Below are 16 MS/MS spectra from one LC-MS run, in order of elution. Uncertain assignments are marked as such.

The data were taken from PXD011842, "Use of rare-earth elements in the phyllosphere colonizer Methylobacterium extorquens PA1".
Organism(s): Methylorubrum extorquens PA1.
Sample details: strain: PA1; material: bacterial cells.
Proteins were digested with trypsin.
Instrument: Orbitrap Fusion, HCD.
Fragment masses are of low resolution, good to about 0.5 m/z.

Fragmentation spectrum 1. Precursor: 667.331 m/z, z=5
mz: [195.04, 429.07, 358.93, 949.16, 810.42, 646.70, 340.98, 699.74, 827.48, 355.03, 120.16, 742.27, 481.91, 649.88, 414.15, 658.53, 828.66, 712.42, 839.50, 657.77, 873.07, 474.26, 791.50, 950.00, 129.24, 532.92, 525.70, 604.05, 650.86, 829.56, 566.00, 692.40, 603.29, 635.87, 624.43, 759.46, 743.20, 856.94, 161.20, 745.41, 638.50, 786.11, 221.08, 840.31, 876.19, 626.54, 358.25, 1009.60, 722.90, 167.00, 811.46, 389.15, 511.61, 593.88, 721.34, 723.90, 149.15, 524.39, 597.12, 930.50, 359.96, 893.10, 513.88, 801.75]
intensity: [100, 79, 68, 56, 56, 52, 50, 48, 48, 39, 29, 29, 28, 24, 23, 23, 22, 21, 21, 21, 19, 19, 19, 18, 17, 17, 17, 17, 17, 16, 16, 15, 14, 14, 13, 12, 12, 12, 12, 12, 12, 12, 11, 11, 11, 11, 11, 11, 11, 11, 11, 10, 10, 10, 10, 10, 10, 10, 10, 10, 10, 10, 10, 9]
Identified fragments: none made
Candidate: not identified

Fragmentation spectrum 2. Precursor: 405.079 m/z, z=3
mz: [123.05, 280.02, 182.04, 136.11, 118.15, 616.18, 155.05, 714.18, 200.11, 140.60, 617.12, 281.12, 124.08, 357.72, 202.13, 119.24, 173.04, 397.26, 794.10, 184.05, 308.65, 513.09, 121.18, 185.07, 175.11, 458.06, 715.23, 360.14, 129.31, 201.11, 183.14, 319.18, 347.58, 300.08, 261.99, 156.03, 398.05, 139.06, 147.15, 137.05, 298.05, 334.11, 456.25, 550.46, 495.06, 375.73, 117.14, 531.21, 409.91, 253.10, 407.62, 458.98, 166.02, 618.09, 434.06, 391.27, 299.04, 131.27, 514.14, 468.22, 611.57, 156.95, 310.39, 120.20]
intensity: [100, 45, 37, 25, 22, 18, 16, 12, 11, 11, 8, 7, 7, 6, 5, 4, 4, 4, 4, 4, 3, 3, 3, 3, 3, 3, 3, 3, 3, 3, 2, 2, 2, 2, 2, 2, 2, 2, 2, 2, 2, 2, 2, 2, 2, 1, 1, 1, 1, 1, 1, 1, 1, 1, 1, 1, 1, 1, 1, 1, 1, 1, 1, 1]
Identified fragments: none made
Candidate: no peptide assigned

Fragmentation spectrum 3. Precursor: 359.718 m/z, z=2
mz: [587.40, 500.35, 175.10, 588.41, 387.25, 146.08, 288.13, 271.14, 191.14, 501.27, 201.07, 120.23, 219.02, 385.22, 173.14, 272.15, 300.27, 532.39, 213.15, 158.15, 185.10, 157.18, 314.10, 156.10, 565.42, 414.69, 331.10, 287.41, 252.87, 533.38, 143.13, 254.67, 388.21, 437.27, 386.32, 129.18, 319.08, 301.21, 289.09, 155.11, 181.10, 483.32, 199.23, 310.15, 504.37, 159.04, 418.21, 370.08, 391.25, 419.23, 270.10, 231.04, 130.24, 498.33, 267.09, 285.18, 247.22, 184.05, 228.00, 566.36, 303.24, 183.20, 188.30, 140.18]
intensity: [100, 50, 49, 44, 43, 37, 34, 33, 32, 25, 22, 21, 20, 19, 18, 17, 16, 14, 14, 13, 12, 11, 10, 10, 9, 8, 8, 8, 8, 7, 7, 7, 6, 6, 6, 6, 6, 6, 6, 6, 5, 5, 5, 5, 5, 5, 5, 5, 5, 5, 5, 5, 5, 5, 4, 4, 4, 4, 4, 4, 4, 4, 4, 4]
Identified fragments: none made
Candidate: no peptide assigned

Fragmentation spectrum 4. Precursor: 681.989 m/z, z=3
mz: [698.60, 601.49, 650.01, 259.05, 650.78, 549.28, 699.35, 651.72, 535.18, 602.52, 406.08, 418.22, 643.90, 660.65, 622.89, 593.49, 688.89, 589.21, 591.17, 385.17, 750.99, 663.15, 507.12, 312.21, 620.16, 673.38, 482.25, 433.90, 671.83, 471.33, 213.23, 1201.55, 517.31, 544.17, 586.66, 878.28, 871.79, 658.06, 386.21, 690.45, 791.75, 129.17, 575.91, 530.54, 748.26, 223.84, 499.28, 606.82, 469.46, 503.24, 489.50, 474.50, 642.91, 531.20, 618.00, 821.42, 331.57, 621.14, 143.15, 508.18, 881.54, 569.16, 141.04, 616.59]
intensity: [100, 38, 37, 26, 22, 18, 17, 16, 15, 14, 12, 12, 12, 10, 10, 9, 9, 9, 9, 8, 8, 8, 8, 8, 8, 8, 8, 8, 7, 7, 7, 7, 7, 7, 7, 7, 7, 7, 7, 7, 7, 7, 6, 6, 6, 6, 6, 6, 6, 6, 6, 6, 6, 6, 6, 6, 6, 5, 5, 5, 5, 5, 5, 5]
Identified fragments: none made
Candidate: unassigned

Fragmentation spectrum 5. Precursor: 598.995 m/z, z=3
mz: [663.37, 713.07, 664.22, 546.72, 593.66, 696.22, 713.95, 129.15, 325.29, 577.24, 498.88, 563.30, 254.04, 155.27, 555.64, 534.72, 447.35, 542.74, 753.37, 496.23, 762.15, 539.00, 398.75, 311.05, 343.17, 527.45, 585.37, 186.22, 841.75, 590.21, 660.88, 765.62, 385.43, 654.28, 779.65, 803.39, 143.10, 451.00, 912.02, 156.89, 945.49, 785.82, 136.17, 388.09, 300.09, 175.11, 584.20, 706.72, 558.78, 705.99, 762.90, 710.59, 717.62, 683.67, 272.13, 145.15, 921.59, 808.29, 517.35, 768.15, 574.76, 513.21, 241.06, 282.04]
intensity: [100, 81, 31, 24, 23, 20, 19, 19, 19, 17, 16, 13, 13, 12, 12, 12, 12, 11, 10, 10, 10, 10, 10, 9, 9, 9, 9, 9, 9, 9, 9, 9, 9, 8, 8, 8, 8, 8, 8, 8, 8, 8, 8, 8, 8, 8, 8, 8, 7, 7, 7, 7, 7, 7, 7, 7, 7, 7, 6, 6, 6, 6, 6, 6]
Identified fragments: none made
Candidate: unidentified

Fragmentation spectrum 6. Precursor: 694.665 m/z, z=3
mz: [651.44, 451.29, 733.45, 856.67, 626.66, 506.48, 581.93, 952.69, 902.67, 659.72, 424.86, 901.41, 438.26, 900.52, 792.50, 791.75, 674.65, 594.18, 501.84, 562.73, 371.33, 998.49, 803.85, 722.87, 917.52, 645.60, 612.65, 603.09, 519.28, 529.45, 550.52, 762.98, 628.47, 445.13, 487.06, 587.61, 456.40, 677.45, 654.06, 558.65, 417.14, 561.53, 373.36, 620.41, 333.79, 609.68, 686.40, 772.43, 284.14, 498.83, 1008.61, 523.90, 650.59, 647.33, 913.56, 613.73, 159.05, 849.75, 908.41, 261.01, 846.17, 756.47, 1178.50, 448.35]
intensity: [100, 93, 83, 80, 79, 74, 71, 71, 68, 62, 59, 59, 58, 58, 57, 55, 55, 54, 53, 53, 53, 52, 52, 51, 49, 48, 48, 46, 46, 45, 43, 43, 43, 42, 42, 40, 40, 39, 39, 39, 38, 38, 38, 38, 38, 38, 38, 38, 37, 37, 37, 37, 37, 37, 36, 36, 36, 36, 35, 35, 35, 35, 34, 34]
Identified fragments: none made
Candidate: none found

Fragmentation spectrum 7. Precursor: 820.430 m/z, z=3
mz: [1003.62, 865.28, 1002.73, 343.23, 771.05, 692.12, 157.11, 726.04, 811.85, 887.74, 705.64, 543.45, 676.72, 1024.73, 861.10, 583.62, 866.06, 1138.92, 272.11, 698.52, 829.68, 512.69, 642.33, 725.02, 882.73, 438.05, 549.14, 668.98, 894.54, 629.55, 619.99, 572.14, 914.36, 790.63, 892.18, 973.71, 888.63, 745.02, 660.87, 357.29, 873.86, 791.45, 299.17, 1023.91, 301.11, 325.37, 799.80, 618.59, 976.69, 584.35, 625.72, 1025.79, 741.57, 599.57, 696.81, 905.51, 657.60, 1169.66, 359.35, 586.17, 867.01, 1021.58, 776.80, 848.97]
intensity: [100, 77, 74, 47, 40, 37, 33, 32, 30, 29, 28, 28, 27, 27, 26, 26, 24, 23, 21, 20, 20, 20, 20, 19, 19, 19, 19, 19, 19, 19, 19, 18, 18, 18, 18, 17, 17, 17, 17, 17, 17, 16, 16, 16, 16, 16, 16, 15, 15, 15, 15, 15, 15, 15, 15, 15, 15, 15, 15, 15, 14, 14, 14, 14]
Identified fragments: none made
Candidate: no confident match

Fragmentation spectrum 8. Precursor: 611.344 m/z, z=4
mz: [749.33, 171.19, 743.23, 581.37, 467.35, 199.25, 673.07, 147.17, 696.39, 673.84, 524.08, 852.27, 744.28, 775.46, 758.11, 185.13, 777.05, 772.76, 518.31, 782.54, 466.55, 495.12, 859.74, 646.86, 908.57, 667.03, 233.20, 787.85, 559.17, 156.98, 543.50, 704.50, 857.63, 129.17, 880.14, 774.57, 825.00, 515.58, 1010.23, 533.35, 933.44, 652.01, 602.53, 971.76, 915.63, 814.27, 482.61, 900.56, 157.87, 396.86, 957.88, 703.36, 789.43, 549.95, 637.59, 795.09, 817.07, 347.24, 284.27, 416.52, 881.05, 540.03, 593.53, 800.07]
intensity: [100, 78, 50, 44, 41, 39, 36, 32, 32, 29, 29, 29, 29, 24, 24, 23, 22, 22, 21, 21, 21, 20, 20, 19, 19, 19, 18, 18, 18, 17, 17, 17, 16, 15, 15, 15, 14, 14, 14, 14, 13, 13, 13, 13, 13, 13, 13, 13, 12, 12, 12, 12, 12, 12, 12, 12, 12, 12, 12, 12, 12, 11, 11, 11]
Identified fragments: none made
Candidate: not identified

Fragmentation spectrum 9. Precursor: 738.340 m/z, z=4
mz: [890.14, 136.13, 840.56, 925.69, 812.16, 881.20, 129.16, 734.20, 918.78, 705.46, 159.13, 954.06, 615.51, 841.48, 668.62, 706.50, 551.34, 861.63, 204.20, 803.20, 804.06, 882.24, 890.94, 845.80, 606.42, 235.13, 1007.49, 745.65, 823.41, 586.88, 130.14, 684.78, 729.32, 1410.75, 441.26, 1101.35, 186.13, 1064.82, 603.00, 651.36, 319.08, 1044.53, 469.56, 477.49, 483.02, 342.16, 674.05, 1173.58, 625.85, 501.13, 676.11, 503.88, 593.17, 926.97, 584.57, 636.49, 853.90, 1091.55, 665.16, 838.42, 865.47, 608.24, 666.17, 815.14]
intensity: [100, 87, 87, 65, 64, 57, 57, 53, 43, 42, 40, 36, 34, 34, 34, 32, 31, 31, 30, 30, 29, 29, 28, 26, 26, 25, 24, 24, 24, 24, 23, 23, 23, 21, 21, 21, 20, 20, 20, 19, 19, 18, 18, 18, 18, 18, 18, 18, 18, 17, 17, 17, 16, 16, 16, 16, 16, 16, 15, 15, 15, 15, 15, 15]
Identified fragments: none made
Candidate: unknown

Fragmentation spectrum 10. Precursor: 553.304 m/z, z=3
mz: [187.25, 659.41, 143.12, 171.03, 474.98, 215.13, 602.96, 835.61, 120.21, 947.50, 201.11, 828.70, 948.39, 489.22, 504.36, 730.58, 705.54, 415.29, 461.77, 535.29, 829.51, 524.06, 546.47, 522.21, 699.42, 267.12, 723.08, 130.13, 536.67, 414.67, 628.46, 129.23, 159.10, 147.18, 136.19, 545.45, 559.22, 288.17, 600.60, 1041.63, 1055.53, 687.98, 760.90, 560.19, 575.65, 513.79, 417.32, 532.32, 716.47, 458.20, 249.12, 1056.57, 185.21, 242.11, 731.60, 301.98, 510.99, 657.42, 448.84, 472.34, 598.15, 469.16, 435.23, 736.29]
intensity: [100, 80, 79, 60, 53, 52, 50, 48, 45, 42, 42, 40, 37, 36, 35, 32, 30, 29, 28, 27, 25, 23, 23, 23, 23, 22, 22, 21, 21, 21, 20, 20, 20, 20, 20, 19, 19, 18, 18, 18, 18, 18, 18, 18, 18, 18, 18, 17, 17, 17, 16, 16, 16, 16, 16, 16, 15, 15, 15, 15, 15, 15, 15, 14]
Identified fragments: none made
Candidate: not identified

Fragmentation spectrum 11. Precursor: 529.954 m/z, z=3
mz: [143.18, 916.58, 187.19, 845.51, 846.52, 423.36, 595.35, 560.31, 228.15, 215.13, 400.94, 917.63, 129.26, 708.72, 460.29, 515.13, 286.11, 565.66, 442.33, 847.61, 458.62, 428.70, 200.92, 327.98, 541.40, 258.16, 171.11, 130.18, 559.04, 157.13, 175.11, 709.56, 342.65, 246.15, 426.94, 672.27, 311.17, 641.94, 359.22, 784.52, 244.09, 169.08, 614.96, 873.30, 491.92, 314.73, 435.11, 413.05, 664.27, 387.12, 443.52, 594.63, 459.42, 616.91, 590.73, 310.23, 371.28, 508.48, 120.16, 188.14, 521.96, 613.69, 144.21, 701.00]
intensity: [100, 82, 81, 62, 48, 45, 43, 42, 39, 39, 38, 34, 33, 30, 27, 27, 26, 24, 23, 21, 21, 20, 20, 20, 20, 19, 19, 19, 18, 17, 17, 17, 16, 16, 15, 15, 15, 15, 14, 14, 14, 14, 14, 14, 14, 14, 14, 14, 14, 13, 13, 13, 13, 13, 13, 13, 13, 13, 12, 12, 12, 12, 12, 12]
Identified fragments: y1 +R at 175.11, y3 +AL at 359.22, y8 at 916.58, b7^2+ at 286.11, b8 +T at 672.27, b9^2+ +E at 400.94, b11^2+ +TL at 508.48, y1-18 at 157.13, y8 isotope at 917.63
Candidate: GSRVGGGTETLDVALR
Estimated confidence: likely, 65%
Other possibilities: none

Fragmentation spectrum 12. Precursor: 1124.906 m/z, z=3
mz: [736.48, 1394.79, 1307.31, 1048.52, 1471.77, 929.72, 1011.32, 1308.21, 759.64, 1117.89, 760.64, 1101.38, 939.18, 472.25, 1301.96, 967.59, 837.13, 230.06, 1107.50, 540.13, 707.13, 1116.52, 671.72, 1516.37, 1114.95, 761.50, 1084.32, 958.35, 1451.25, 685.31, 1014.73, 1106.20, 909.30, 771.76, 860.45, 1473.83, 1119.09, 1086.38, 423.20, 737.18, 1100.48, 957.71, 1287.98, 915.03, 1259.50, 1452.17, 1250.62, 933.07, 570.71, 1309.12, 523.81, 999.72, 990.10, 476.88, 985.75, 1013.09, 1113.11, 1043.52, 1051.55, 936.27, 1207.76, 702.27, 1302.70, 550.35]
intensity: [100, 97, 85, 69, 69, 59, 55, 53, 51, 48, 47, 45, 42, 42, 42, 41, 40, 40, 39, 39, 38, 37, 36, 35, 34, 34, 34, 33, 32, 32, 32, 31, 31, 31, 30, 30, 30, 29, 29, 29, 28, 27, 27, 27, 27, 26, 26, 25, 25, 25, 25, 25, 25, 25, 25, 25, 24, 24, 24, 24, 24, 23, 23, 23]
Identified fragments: none made
Candidate: no confident match

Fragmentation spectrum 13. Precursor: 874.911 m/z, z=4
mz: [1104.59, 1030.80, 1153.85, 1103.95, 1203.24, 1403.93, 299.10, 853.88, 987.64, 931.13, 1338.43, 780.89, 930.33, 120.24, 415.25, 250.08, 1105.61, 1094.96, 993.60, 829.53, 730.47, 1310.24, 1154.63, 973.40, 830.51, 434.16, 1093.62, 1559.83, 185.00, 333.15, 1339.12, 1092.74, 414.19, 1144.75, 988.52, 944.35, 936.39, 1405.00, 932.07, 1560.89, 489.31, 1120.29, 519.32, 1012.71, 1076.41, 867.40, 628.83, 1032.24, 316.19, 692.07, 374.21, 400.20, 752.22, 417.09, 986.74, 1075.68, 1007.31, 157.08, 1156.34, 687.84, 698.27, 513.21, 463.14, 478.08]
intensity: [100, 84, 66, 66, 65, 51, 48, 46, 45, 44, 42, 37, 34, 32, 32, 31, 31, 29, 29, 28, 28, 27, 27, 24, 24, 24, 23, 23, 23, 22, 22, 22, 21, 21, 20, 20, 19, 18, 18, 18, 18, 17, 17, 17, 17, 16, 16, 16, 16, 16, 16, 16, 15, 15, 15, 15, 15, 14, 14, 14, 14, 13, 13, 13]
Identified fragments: none made
Candidate: no reliable match

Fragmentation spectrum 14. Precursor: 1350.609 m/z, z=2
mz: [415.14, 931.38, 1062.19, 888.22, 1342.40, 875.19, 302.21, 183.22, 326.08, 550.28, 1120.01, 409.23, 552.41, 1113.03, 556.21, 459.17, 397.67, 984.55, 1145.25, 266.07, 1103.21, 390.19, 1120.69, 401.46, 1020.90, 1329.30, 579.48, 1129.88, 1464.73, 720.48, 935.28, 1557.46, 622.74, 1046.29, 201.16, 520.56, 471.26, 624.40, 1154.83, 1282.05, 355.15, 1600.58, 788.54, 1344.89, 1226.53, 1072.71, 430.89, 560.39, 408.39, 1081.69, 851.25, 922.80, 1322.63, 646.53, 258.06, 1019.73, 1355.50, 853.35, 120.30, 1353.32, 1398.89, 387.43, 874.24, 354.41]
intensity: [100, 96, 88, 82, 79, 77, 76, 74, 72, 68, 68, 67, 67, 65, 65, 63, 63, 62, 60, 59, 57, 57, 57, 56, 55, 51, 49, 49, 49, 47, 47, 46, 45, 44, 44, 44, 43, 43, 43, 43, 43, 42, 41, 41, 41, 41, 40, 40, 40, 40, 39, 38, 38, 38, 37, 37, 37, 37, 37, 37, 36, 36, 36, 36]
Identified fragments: none made
Candidate: unknown

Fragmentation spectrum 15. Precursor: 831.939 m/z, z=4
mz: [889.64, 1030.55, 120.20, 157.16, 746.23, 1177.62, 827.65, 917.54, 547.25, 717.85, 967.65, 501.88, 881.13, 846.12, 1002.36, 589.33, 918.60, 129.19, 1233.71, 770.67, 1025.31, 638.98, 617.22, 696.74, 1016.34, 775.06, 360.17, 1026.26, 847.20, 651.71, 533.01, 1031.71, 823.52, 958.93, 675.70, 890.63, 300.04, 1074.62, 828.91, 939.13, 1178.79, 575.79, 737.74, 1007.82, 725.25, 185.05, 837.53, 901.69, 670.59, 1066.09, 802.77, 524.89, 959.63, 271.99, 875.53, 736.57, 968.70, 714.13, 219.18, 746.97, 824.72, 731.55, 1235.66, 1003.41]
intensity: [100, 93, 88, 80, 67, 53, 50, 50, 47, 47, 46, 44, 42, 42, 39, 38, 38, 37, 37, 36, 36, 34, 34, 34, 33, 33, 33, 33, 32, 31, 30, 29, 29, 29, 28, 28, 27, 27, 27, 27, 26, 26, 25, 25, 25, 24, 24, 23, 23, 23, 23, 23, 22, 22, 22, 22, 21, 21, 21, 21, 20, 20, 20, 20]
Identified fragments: none made
Candidate: no confident match

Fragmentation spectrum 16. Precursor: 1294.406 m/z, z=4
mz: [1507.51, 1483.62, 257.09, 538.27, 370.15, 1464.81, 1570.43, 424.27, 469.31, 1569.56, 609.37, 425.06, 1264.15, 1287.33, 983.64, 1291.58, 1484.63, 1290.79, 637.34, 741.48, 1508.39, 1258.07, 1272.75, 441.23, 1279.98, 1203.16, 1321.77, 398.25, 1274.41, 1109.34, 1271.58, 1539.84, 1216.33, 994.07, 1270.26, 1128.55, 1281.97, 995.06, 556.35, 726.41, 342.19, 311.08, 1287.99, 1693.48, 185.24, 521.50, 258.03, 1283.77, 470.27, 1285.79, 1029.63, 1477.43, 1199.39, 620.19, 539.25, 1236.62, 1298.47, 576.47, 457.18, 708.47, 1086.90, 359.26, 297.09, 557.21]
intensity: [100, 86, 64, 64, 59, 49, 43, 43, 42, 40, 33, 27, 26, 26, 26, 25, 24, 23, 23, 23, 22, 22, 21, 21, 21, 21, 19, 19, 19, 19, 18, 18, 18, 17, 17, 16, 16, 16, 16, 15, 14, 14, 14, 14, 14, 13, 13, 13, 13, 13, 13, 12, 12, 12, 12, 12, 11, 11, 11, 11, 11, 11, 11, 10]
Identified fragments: none made
Candidate: no reliable match